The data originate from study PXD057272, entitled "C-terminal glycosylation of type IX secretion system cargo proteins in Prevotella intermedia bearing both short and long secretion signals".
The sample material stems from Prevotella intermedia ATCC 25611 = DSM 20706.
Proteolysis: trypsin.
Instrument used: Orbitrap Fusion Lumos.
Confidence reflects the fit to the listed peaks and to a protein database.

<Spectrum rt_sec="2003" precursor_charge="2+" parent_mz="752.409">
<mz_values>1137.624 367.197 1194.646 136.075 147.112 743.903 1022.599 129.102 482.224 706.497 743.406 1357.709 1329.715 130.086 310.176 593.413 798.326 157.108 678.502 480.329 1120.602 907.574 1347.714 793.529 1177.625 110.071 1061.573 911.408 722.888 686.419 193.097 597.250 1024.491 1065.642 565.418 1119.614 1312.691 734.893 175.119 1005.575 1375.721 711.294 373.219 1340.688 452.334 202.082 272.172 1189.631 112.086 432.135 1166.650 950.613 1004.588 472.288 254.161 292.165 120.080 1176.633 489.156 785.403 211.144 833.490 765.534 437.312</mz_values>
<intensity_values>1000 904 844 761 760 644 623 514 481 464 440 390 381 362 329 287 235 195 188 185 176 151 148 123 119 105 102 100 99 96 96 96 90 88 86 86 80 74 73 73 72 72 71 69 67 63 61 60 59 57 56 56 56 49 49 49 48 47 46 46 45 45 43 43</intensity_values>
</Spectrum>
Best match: RPLILISNDDGYK
Confidence: secure, 99%
Mods: none | Elemental formula: C67H110N18O21 | Share of listed intensity explained: 88% | Cleavages seen: 11 of 12 | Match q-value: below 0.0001 | Protein: 5'-nucleotidase SurE (surE, A0A0S3ULG4) | Location: 5-17 | Organism: Prevotella intermedia | Order not fixed by the main ion series: none
Fragment assignments:
imm. R-NH3 112.09
y1-H2O 129.10
y1-NH3 130.09
imm. Y 136.08
y1 147.11
internal-SN 202.08
internal-PL 211.14
b2 254.16
y2-H2O 292.17
y2 310.18
y3 367.20
internal-SNDD 432.14
internal-PLIL 437.31
a4 452.33
b4 480.33
y4 482.22
a5 565.42
b5 593.41
y5 597.25
a6 678.50
b6 706.50
y6 711.29
precursor-H2O++ 743.41
precursor-NH3++ 743.90
a7 765.53
b7 793.53
y7 798.33
b8 907.57
y8 911.41
b9-H2O 1004.59
b9-NH3 1005.58
b9 1022.60
y9 1024.49
b10-H2O 1119.61
b10-NH3 1120.60
b10 1137.62
a11 1166.65
b11-H2O 1176.63
b11-NH3 1177.63
b11 1194.65
y12-H2O 1329.72
b12-NH3 1340.69
y12 1347.71
b12 1357.71